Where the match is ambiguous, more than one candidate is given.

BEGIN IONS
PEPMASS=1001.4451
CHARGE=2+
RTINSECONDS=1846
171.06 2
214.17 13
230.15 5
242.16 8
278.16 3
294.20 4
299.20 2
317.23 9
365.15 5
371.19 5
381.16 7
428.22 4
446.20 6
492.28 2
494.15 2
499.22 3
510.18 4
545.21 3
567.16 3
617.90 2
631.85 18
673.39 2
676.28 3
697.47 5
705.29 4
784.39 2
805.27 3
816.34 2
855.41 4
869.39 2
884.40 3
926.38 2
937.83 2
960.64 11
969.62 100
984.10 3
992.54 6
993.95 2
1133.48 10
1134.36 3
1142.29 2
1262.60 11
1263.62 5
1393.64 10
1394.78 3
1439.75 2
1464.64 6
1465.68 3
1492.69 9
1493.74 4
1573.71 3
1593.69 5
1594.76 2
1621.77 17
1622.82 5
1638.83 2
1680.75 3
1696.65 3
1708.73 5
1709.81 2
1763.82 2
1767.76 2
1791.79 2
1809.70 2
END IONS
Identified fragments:
294.20	y2 +M[Oxidation]K
381.16	y3 +S
510.18	y4 +E
869.39	y7 +EMV
171.06	b1 +[Carbamidomethyl]-L
242.16	b2 +A
371.19	b3 +E
499.22	b4 +Q
855.41	b7 +AER
1133.48	b9 +YD
1262.60	b10 +E
631.85	b10 2+
1393.64	b11 +M
1492.69	b12 +V
1621.77	b13 +E
1708.73	b14 +S
492.28	y4-H2O
214.17	a2
1464.64	a12
1593.69	a13
1680.75	a14
992.54	prec-H2O 2+
1134.36	b9 13C
1263.62	b10 13C
1394.78	b11 13C
1493.74	b12 13C
1622.82	b13 13C
1709.81	b14 13C
Possible identities: {"[Carbamidomethyl]-LAEQAERYDEMVESM[Oxidation]K": "probable, 90%"}
Modified residues: carbamidomethylation on the N-terminus and oxidation on M15
Chemical formula: C82H132N22O32S2
Bonds covered: 11 of 15
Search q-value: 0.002
Protein match: 14-3-3 protein epsilon (YWHAE, P62258)
Location: 13-28
Measured neutral mass: 2000.876 Da
Order not fixed by the main ion series: A5-R7, Y8-D9, M15-K16

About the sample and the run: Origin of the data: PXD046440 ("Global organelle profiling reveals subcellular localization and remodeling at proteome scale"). The study covers Homo sapiens and Human coronavirus OC43. Experimental condition: strain: HEK293; material: cells. Cleaved with trypsin. Instrument: Orbitrap Fusion Lumos; fragmentation: HCD. Fragment tolerance: 0.5 m/z.